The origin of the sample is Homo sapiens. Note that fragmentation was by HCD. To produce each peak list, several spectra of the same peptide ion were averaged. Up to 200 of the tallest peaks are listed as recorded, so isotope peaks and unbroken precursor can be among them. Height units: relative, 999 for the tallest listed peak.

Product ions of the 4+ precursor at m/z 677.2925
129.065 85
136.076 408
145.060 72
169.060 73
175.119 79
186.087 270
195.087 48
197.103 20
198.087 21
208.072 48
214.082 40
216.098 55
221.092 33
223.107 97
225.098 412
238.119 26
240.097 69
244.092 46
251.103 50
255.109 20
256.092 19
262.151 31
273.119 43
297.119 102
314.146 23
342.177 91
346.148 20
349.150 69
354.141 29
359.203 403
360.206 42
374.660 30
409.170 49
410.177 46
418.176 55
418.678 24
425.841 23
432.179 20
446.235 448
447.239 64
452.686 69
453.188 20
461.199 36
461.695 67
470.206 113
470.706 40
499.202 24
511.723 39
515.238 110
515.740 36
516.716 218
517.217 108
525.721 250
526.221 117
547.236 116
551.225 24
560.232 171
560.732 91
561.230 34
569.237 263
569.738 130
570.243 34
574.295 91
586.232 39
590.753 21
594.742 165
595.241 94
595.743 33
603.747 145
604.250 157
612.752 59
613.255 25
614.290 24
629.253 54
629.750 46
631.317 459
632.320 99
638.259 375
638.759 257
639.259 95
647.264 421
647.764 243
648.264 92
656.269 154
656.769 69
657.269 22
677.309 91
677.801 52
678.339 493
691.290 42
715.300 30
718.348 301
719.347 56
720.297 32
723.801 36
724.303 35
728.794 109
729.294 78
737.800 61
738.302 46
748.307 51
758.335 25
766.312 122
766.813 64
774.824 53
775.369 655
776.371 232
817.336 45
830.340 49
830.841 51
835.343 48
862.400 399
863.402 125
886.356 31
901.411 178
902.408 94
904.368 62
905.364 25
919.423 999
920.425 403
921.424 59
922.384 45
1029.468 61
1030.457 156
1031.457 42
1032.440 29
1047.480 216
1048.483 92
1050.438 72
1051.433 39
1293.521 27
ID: SHGQHGSGSSQSSSYGQQGSGSGQSPSR - high
Modified residues: none | Chemical formula: C104H160N40O46 | Calculated monoisotopic mass: 2705.1410 Da
Peak assignments: 136.076 is Y immonium, 145.060 is int(GS), 175.119 is y1, 186.087 is int(GQ), 195.087 is int(HG), 197.103 is a2, 198.087 is int(SQ-H2O), 216.098 is int(SQ), 221.092 is int(YG), 223.107 is int(SY-CO), 225.098 is b2, 251.103 is int(SY), 255.109 is int(QGS-H2O), 262.151 is y2, 273.119 is int(QGS), 314.146 is int(GQQ), 342.177 is y3-NH3, 346.148 is b7++, 349.150 is int(YGQ), 359.203 is y3, 360.206 is y3 iso1, 374.660 is b8++, 409.170 is b9-H2O++, 410.177 is int(QHGS), 418.176 is b9++, 418.678 is b9++ iso1, 446.235 is y4, 447.239 is y4 iso1, 452.686 is b10-H2O++, 453.188 is b10-H2O++ iso1, 461.695 is b10++, 515.238 is y11-H2O++, 515.740 is y11-H2O++ iso1, 516.716 is b11-H2O++, 517.217 is b11-H2O++ iso1, 525.721 is b11++, 526.221 is b11++ iso1, 547.236 is b5, 560.232 is b12-H2O++, 560.732 is b12-H2O++ iso1, 561.230 is b12-H2O++ iso2, 569.237 is b12++, 569.738 is b12++ iso1, 570.243 is b12++ iso2, 574.295 is y5, 603.747 is b13-H2O++, 604.250 is b13-H2O++ iso1, 612.752 is b13++, 613.255 is b13++ iso1, 614.290 is y6-NH3, 631.317 is y6, 632.320 is y6 iso1, 647.264 is b14-H2O++, 647.764 is b14-H2O++ iso1, 648.264 is b14-H2O++ iso2, 656.269 is b14++, 656.769 is b14++ iso1, 657.269 is b14++ iso2, 691.290 is b7, 718.348 is y7, 719.347 is y7 iso1, 728.794 is b15-H2O++, 729.294 is b15-H2O++ iso1, 737.800 is b15++, 738.302 is b15++ iso1, 748.307 is b8, 758.335 is y8-NH3, 766.312 is b16++, 766.813 is b16++ iso1, 775.369 is y8, 776.371 is y8 iso1, 817.336 is b9-H2O, 830.340 is b17++, 830.841 is b17++ iso1, 835.343 is b9, 862.400 is y9, 863.402 is y9 iso1, 901.411 is y10-H2O, 902.408 is y10-H2O iso1, 904.368 is b10-H2O, 905.364 is b10-H2O iso1, 919.423 is y10, 920.425 is y10 iso1, 921.424 is y10 iso2, 922.384 is b10, 1029.468 is y11-H2O, 1030.457 is y11-NH3, 1031.457 is y11-NH3 iso1, 1047.480 is y11, 1048.483 is y11 iso1, 1050.438 is b11, 1051.433 is b11 iso1, 1293.521 is b14-H2O